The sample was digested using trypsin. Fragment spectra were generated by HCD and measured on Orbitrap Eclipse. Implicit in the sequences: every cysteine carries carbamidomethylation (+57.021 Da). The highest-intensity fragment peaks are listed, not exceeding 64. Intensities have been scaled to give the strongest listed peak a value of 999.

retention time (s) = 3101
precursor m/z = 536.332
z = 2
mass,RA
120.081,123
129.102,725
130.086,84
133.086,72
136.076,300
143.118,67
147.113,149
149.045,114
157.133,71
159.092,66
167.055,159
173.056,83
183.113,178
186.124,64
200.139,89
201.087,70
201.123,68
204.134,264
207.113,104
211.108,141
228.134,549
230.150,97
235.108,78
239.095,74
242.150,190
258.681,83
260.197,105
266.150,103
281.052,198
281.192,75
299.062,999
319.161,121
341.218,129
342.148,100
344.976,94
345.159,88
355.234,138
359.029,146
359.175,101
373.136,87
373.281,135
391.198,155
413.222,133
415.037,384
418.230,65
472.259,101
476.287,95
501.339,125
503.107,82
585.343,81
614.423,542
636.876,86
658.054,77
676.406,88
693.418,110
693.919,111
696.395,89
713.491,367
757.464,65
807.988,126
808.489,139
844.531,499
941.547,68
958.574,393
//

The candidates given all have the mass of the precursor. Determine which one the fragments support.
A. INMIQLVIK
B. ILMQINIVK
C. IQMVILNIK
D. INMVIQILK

Pick D, INMVIQILK. Totals of matched b and y ions: 8 for A, 2 for B, 6 for C and 10 for D.

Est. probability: 99%
Peaks accounted for: 129.102 [y1-H2O], 130.086 [y1-NH3], 147.113 [y1], 200.139 [a2], 211.108 [b2-NH3], 228.134 [b2], 260.197 [y2], 341.218 [internal-VIQ], 342.148 [b3-NH3], 345.159 [internal-NMV], 355.234 [internal-IQI], 359.175 [b3], 373.281 [y3], 472.259 [internal-MVIQ], 501.339 [y4], 614.423 [y5], 713.491 [y6], 844.531 [y7], 941.547 [y8-NH3], 958.574 [y8]